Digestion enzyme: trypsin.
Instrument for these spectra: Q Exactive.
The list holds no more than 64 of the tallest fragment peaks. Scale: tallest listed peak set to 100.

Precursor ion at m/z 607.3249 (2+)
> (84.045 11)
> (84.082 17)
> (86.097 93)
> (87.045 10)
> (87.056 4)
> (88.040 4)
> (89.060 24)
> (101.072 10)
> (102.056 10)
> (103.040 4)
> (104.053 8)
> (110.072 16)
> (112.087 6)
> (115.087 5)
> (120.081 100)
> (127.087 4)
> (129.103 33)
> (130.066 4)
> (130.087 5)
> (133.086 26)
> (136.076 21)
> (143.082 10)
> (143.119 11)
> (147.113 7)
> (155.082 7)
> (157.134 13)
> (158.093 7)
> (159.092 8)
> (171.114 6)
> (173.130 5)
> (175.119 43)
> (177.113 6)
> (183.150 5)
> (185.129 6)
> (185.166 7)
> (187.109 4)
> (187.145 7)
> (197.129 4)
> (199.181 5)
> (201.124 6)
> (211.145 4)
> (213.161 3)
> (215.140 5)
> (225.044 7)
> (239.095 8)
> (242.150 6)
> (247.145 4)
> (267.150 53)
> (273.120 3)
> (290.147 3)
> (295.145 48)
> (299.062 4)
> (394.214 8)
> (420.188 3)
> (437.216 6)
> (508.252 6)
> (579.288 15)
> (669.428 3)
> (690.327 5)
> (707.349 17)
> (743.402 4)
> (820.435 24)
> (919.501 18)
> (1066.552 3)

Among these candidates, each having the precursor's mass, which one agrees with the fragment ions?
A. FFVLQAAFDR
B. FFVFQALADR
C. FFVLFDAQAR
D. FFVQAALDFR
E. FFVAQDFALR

A, namely FFVLQAAFDR. How many b and y ions does each candidate match? 10 for A, 7 for B, 7 for C, 7 for D and 6 for E.

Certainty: very strong, 99%
Peaks accounted for: 120.081 -> imm F | 86.097 -> imm L/I | 267.150 -> a_2+ | 295.145 -> b_2+ | 175.119 -> y_1+ | 820.435 -> y_7+ | 919.501 -> y_8+ | 707.349 -> y_6+ | 579.288 -> y_5+ | 84.045 -> imm Q-NH3 | 101.072 -> imm Q | 143.082 -> int AA | 394.214 -> b_3+ | 185.166 -> int VL-CO | 158.093 -> y_1-NH3+ | 242.150 -> int LQ | 508.252 -> y_4+ | 437.216 -> y_3+ | 112.087 -> imm R-NH3 | 690.327 -> y_6-NH3+ | 115.087 -> int AA-CO | 247.145 -> int FV | 88.040 -> imm D | 290.147 -> y_2+ | 420.188 -> y_3-NH3+ | 273.120 -> y_2-NH3+ | 213.161 -> int VL